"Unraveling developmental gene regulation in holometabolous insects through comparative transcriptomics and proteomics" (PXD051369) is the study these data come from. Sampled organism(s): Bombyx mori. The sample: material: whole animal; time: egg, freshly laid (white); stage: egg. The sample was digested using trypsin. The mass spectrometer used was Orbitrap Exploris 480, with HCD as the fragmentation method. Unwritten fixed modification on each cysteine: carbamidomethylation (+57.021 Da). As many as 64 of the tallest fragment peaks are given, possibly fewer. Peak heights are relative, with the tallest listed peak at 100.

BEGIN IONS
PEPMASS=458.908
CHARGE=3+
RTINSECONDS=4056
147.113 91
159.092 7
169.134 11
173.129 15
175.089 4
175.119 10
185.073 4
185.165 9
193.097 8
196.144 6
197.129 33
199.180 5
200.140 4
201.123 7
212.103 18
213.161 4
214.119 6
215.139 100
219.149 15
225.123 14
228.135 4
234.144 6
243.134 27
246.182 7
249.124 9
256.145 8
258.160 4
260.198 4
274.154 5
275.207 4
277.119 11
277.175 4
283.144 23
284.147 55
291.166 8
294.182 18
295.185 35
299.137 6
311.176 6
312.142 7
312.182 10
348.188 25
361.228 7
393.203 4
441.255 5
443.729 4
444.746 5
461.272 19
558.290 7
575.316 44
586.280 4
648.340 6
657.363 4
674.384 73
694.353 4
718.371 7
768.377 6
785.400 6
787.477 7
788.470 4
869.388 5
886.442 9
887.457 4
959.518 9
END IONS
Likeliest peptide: VFEITHQEMIK [confident, 99%]
Calculated monoisotopic mass: 1373.7013 Da
Bonds covered: 5 of 10
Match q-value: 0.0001
Protein: Probable methylthioribulose-1-phosphate dehydratase (101745355, A0A8R2AFV3)
Taxon: Bombyx mori
Observed mass: 1373.702 Da
Fragment annotation: y1 147.113 | y2 260.198 | y5 648.340 | y6 785.400 | y6^2 393.203 | y7 886.442 | y7^2 443.729 | y6-17 768.377 | a2 219.149